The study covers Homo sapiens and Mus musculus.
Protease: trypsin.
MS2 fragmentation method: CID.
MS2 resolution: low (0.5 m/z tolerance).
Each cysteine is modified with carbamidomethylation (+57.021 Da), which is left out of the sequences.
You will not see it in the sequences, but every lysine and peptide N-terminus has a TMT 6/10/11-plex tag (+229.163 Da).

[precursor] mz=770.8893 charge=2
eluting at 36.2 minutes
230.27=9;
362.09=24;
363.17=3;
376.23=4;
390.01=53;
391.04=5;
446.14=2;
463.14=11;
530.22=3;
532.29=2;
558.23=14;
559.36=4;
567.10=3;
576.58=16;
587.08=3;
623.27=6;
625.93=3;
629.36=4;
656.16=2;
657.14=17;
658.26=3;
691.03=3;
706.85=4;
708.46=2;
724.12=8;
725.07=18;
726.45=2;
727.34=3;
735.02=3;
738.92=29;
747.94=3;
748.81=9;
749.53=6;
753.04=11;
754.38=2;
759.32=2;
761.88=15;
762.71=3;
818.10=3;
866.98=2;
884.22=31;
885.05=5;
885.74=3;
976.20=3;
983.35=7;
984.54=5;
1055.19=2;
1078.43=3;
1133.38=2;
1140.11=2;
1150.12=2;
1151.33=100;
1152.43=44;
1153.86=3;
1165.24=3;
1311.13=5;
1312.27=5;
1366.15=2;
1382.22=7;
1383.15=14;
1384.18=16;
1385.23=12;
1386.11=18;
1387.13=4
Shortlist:
1. CPAVCTCSK (prob. 99%)
Elemental formula: C57[13C]8H111N15[15N]2O19S3; Calculated mass: 1539.7613 Da; Mass error: +1.8 ppm; Explained intensity: 62%; Backbone bonds with an ion: 7 of 8; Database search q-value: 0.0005; From protein: Leucine-rich glioma-inactivated protein 1 (Lgi1, Q9JIA1); Residues: 42-50; Species: Mus musculus; Measured neutral mass: 1539.764 Da; Order not fixed by the main ion series: P2-A3
Ion assignments: 362.09 = a(1), 376.23 = y(1), 390.01 = b(1), 391.04 = b(1) isotope, 446.14 = y(2)-NH3, 463.14 = y(2), 530.22 = a(3), 558.23 = b(3), 559.36 = b(3) isotope, 576.58 = y(8)++, 623.27 = y(3), 657.14 = b(4), 658.26 = b(4) isotope, 724.12 = y(4), 761.88 = prec-H2O++, 884.22 = y(5), 885.05 = y(5) isotope, 983.35 = y(6), 984.54 = y(6) isotope, 1078.43 = b(7), 1133.38 = y(8)-H2O, 1151.33 = y(8), 1152.43 = y(8) isotope, 1165.24 = b(8)